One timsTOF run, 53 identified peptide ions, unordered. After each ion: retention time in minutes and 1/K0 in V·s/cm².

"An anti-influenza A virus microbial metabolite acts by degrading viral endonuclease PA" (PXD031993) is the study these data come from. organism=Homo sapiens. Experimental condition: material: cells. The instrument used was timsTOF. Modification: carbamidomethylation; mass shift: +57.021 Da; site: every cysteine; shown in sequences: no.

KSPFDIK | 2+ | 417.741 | 20.8 min | 0.771
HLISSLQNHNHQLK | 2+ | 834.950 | 10.5 min | 1.110
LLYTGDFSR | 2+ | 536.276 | 38.7 min | 0.885
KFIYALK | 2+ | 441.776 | 27.3 min | 0.831
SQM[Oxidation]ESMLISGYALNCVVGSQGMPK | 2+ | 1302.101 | 70.8 min | 1.337
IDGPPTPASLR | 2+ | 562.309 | 31.9 min | 0.874
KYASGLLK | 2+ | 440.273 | 13.7 min | 0.830
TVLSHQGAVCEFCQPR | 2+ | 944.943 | 27.1 min | 1.126
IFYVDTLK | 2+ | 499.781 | 47.7 min | 0.867
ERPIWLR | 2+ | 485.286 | 30.6 min | 0.854
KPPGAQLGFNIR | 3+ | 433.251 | 34.5 min | 0.782
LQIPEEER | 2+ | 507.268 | 24.5 min | 0.870
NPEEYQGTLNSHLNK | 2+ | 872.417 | 20.5 min | 1.114
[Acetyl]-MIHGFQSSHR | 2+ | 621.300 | 24.4 min | 0.965
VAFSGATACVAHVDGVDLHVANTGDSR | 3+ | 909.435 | 46.6 min | 1.112
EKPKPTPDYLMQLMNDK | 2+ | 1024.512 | 54.1 min | 1.199
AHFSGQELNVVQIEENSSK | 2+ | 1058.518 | 41.2 min | 1.184
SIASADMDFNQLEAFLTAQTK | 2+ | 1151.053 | 85.5 min | 1.272
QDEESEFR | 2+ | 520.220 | 11.3 min | 0.854
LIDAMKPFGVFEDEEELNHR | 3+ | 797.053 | 63.0 min | 1.027
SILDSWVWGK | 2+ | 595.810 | 74.8 min | 0.900
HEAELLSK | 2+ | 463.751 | 10.0 min | 0.837
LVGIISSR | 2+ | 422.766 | 30.7 min | 0.797
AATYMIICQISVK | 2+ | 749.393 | 61.6 min | 1.034
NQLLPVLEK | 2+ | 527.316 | 49.1 min | 0.874
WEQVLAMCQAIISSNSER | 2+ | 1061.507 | 66.8 min | 1.209
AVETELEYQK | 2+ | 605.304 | 21.4 min | 0.925
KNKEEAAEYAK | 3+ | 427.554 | 6.5 min | 0.790
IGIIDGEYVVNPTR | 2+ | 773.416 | 54.8 min | 1.046
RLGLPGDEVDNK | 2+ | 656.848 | 23.1 min | 0.961
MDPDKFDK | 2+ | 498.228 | 11.0 min | 0.850
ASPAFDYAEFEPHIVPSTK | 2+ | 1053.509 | 61.5 min | 1.258
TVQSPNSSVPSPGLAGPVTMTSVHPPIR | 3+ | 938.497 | 55.0 min | 1.176
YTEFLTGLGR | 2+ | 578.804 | 51.3 min | 0.899
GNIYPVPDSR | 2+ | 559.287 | 26.3 min | 0.882
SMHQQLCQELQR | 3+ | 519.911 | 18.7 min | 0.789
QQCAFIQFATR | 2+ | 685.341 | 48.1 min | 0.989
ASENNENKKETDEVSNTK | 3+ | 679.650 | 6.7 min | 0.904
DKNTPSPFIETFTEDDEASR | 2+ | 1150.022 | 53.7 min | 1.250
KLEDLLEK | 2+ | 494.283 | 29.8 min | 0.852
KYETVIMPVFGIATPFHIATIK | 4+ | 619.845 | 80.5 min | 0.932
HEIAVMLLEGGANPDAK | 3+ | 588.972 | 50.6 min | 0.923
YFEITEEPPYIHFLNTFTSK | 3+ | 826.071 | 83.2 min | 0.980
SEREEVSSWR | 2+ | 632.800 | 12.5 min | 0.932
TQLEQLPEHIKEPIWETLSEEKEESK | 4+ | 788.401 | 56.2 min | 1.040
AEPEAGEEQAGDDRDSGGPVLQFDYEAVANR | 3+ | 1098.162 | 53.7 min | 1.089
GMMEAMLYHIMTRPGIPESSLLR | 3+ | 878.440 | 80.7 min | 1.059
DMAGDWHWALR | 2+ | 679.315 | 57.5 min | 0.994
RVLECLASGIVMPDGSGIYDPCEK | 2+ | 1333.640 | 64.0 min | 1.334
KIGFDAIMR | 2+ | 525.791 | 32.1 min | 0.880
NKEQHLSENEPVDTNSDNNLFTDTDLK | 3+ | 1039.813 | 39.4 min | 1.104
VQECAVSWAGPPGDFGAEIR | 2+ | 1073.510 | 62.0 min | 1.202
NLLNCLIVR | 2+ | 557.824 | 62.2 min | 0.897